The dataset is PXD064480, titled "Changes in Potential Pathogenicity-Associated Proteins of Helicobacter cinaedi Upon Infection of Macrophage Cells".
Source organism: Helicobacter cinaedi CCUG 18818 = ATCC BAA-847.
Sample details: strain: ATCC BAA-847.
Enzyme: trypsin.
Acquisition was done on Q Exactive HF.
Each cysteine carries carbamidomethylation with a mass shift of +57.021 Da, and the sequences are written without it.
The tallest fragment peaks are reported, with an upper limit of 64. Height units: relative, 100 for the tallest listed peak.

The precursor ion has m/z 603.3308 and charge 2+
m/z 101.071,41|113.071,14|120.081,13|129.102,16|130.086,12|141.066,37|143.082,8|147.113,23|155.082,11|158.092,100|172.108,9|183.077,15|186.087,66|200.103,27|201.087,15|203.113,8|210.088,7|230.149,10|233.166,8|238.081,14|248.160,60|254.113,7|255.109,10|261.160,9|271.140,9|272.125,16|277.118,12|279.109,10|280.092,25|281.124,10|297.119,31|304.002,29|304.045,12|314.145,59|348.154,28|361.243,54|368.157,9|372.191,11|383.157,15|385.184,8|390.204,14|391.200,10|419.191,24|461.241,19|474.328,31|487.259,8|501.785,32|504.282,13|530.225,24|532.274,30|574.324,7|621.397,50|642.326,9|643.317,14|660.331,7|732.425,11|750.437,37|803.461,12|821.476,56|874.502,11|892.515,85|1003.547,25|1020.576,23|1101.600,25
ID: NAQAAEFLLTK [99%]
Monoisotopic mass: 1204.6452 Da
Precursor mass error: +1.5 ppm
Bonds covered: 9 of 10
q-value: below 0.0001
From protein: Mec-2 family protein (HCBAA847_1951, A0AAI8MPP6)
Residues: 246-256
Peak labels:
101.071 → immonium Q
120.081 → immonium F
129.102 → y1-H2O
130.086 → y1-NH3
143.082 → internal AA
147.113 → y1
158.092 → a2
172.108 → internal AQ-CO
183.077 → internal AE-H2O
186.087 → b2
200.103 → internal AQ
201.087 → internal AE
230.149 → y2-H2O
233.166 → internal FL-CO
248.160 → y2
254.113 → internal AAE-H2O
261.160 → internal FL
271.140 → internal AQA
272.125 → internal AAE
277.118 → internal EF
297.119 → b3-NH3
314.145 → b3
348.154 → internal AEF
361.243 → y3
368.157 → b4-NH3
372.191 → internal EFL-H2O
385.184 → b4
390.204 → internal EFL
419.191 → internal AAEF
461.241 → internal AEFL
474.328 → y4
501.785 → y9-H2O^2+
621.397 → y5
732.425 → y6-H2O
750.437 → y6
803.461 → y7-H2O
821.476 → y7
874.502 → y8-H2O
892.515 → y8
1003.547 → y9-NH3
1020.576 → y9